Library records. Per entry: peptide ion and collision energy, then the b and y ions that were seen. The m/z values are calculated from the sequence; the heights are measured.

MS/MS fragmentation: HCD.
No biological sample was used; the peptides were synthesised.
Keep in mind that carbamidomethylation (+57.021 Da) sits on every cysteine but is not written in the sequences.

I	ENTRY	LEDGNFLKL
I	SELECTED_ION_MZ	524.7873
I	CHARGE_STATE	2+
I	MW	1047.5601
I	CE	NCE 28
peak_mz | Intensity | annotation
132.102 | 4 | y1
243.134 | 39 | b2
260.197 | 19 | y2
358.161 | 5 | b3
373.281 | 6 | y3
459.240 | 1 | b8++
468.245 | 2 | y8++
520.349 | 4 | y4
529.225 | 2 | b5
634.392 | 2 | y5
676.294 | 5 | b6
691.414 | 15 | y6
806.441 | 100 | y7
917.473 | 9 | b8
935.483 | 45 | y8
$$$$

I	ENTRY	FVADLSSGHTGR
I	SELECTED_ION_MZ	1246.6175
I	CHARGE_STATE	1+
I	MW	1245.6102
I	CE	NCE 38
peak_mz | Intensity | annotation
175.119 | 59 | y1
232.140 | 34 | y2
247.144 | 64 | b2
318.181 | 25 | b3
333.188 | 35 | y3
433.208 | 50 | b4
527.268 | 24 | y5
814.417 | 100 | y8
$$$$

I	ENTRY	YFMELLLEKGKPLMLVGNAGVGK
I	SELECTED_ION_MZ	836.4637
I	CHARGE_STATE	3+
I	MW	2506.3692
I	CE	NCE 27
peak_mz | Intensity | annotation
147.113 | 11 | y1
204.134 | 33 | y2
311.139 | 100 | b2
442.180 | 17 | b3
545.304 | 14 | y6
571.222 | 43 | b4
578.331 | 62 | y12++
602.326 | 89 | y7
670.890 | 26 | y14++
684.306 | 32 | b5
701.394 | 70 | y8
734.937 | 43 | y15++
797.390 | 40 | b6
799.458 | 48 | y16++
814.478 | 66 | y9
856.000 | 87 | y17++
903.998 | 20 | b15++
910.474 | 25 | b7
912.542 | 79 | y18++
945.519 | 62 | y10
969.084 | 53 | y19++
1033.606 | 62 | y20++
1099.126 | 98 | y21++
1155.655 | 67 | y12
1352.728 | 43 | b11
$$$$

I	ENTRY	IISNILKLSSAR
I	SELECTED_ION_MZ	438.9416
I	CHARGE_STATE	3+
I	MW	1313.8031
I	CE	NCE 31
peak_mz | Intensity | annotation
175.119 | 7 | y1
227.175 | 11 | b2
246.156 | 2 | y2
267.156 | 1 | y5++
314.207 | 1 | b3
331.203 | 6 | y6++
333.188 | 7 | y3
387.745 | 6 | y7++
420.220 | 32 | y4
428.250 | 13 | b4
444.287 | 7 | y8++
501.309 | 11 | y9++
533.304 | 58 | y5
541.334 | 3 | b5
544.825 | 100 | y10++
601.367 | 43 | y11++
654.419 | 1 | b6
661.399 | 56 | y6
774.483 | 49 | y7
782.513 | 1 | b7
887.567 | 8 | y8
1001.610 | 3 | y9
1088.642 | 1 | y10
$$$$

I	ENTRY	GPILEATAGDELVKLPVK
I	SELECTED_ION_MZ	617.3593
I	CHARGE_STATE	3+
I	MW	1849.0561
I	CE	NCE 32
peak_mz | Intensity | annotation
147.113 | 32 | y1
155.081 | 100 | b2
246.181 | 6 | y2
268.166 | 62 | b3
343.234 | 65 | y3
381.250 | 11 | b4
456.318 | 21 | y4
463.308 | 4 | y8++
510.292 | 8 | b5
520.821 | 3 | y9++
549.332 | 12 | y10++
584.413 | 30 | y5
584.850 | 18 | y11++
635.374 | 32 | y12++
670.893 | 34 | y13++
683.481 | 19 | y6
735.414 | 37 | y14++
753.414 | 3 | b8
791.956 | 33 | y15++
796.565 | 9 | y7
848.498 | 8 | y16++
925.608 | 10 | y8
1040.635 | 8 | y9
1097.656 | 24 | y10
1168.694 | 14 | y11
1269.741 | 6 | y12
1340.778 | 4 | y13
$$$$

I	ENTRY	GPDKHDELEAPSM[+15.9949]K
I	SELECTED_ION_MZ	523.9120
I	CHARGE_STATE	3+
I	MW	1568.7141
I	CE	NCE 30
peak_mz | Intensity | annotation
147.113 | 10 | y1
155.081 | 13 | b2
239.620 | 32 | y4++
268.135 | 4 | b5++
270.108 | 10 | b3
275.139 | 11 | y5++
294.148 | 9 | y2
325.648 | 31 | b6++
381.180 | 15 | y3
390.170 | 80 | b7++
396.202 | 4 | y7++
398.203 | 5 | b4
446.712 | 78 | b8++
460.723 | 2 | y8++
478.233 | 100 | y4
511.233 | 72 | b9++
518.237 | 31 | y9++
535.262 | 5 | b5
546.751 | 57 | b10++
549.270 | 62 | y5
586.766 | 7 | y10++
595.278 | 5 | b11++
638.794 | 5 | b12++
650.289 | 11 | b6
650.814 | 4 | y11++
678.313 | 43 | y6
708.327 | 13 | y12++
712.312 | 2 | b13++
779.332 | 21 | b7
791.397 | 14 | y7
892.416 | 10 | b8
920.439 | 2 | y8
1021.458 | 6 | b9
$$$$

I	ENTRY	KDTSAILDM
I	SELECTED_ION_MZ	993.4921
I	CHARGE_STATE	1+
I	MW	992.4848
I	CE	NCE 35
peak_mz | Intensity | annotation
244.129 | 73 | b2
345.177 | 21 | b3
432.209 | 17 | b4
503.246 | 72 | b5
616.330 | 100 | b6
729.414 | 34 | b7
844.441 | 27 | b8
$$$$

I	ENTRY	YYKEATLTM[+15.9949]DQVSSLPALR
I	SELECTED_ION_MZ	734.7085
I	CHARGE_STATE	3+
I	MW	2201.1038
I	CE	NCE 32
peak_mz | Intensity | annotation
175.119 | 15 | y1
228.650 | 4 | y4++
288.203 | 2 | y2
327.134 | 5 | b2
359.240 | 3 | y3
456.293 | 39 | y4
569.377 | 9 | y5
584.271 | 5 | b4
616.779 | 4 | b10++
655.309 | 7 | b5
656.409 | 23 | y6
743.441 | 100 | y7
756.356 | 6 | b6
842.509 | 30 | y8
869.440 | 7 | b7
938.496 | 1 | y17++
970.568 | 6 | y9
1085.595 | 8 | y10
1232.550 | 3 | b10
1360.609 | 2 | b11
$$$$

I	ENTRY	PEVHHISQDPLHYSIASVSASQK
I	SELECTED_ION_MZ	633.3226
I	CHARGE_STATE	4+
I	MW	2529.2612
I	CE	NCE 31
peak_mz | Intensity | annotation
147.113 | 26 | y1
227.103 | 25 | b2
260.640 | 3 | y5++
275.171 | 9 | y2
300.648 | 41 | b5++
310.174 | 4 | y6++
326.171 | 9 | b3
357.190 | 23 | b6++
362.203 | 25 | y3
400.706 | 12 | b7++
433.241 | 24 | y4
463.230 | 25 | b4
464.234 | 51 | b12+++
464.735 | 9 | b8++
518.588 | 21 | b13+++
520.273 | 100 | y5
522.249 | 62 | b9++
547.599 | 67 | b14+++
570.775 | 20 | b10++
585.293 | 14 | b15+++
600.289 | 35 | b5
608.972 | 18 | b16+++
619.341 | 31 | y6
627.317 | 37 | b11++
637.983 | 9 | b17+++
639.328 | 26 | y12++
690.020 | 21 | y19+++
695.847 | 28 | b12++
706.373 | 55 | y7
713.373 | 34 | b6
735.706 | 6 | y20+++
744.396 | 32 | y14++
768.729 | 14 | y21+++
777.410 | 64 | y8
801.910 | 5 | y15++
811.743 | 10 | y22+++
820.894 | 21 | b14++
877.436 | 14 | b15++
890.494 | 26 | y9
909.455 | 38 | y17++
912.955 | 24 | b16++
956.471 | 16 | b17++
965.997 | 9 | y18++
977.526 | 46 | y10
1034.526 | 6 | y19++
1043.490 | 13 | b9
1140.589 | 19 | y11
1253.627 | 6 | b11
$$$$